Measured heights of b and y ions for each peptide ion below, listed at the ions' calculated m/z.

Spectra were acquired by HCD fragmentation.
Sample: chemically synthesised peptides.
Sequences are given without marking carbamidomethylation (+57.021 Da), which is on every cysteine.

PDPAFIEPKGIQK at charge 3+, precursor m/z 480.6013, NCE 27
614.358 1.00 "y11^2+"
213.087 0.41 "b2"
670.425 0.23 "y6"
335.716 0.18 "y6^2+"
671.872 0.17 "y12^2+"
530.313 0.14 "y9^2+"
565.832 0.12 "y10^2+"
528.245 0.11 "b5"
799.467 0.10 "y7"
912.551 0.10 "y8"
147.113 0.09 "y1"
1059.620 0.08 "y9"
641.329 0.07 "b6"
445.277 0.05 "y4"
381.177 0.04 "b4"
770.372 0.04 "b7"
275.171 0.02 "y2"
573.372 0.02 "y5"
1130.657 0.02 "y10"
310.140 0.01 "b3"
583.316 0.01 "b11^2+"
647.346 0.01 "b12^2+"

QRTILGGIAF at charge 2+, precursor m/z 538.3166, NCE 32
726.426 1.00 "b7"
839.510 0.65 "b8"
166.086 0.55 "y1"
237.123 0.38 "y2"
910.547 0.26 "b9"
612.383 0.12 "b5"
363.716 0.06 "b7^2+"
669.404 0.06 "b6"
499.299 0.04 "b4"
420.259 0.02 "b8^2+"
285.167 0.01 "b2"

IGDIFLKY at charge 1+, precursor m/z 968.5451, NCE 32
546.292 1.00 "b5"
286.140 0.95 "b3"
310.176 0.47 "y2"
399.224 0.38 "b4"
570.329 0.20 "y4"
423.260 0.18 "y3"
659.376 0.18 "b6"
683.413 0.08 "y5"
787.471 0.08 "b7"
855.461 0.02 "y7"